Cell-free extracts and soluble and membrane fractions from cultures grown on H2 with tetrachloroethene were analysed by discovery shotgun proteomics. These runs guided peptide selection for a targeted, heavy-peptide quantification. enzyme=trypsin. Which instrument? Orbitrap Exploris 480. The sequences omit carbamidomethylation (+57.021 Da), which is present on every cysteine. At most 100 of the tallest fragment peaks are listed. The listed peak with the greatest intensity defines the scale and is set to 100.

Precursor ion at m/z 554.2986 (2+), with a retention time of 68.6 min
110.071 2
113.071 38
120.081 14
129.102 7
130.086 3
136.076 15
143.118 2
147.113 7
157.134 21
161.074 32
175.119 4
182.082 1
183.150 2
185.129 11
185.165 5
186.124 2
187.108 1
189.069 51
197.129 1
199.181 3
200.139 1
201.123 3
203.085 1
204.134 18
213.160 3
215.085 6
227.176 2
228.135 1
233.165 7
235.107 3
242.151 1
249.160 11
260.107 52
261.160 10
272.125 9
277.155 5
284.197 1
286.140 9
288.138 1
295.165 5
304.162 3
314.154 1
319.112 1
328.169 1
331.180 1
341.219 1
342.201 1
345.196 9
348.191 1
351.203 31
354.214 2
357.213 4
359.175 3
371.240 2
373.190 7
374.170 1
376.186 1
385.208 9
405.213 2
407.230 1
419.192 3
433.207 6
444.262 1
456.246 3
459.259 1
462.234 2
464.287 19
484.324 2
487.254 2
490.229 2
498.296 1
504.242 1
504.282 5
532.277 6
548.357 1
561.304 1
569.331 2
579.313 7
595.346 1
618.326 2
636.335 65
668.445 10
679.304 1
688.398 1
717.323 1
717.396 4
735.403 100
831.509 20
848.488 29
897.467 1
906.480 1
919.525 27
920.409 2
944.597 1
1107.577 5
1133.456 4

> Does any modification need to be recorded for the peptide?
No, none to report.

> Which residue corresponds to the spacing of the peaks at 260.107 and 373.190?
The two peaks differ by 113.083; this matches leucine or isoleucine (L/I), residue mass 113.084.

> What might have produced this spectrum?
GMAIVGDLFGK
Posterior probability: 0.99
Competing matches: none in contention

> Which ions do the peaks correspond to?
{"120.081": "imm(F)", "129.102": "y1-H2O", "130.086": "y1-NH3", "147.113": "y1", "157.134": "AI-CO internal", "161.074": "a2", "185.129": "AI internal", "185.165": "IV-CO internal", "186.124": "y2-H2O", "187.108": "y2-NH3", "189.069": "b2", "203.085": "MA internal", "204.134": "y2", "213.160": "IV internal", "233.165": "LF-CO internal", "260.107": "b3", "261.160": "LF internal", "272.125": "VGD internal", "284.197": "AIV internal", "286.140": "GDL internal", "341.219": "AIVG internal", "345.196": "a4", "351.203": "y3", "373.190": "b4", "376.186": "DLF internal", "385.208": "IVGD internal", "433.207": "GDLF internal", "464.287": "y4", "561.304": "y5-H2O", "579.313": "y5", "618.326": "y6-H2O", "636.335": "y6", "717.396": "y7-H2O", "735.403": "y7", "848.488": "y8", "919.525": "y9"}

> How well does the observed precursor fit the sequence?
Calculated m/z 554.2970 implies an error of +2.9 ppm.

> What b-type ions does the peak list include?
b2, b3 and b4.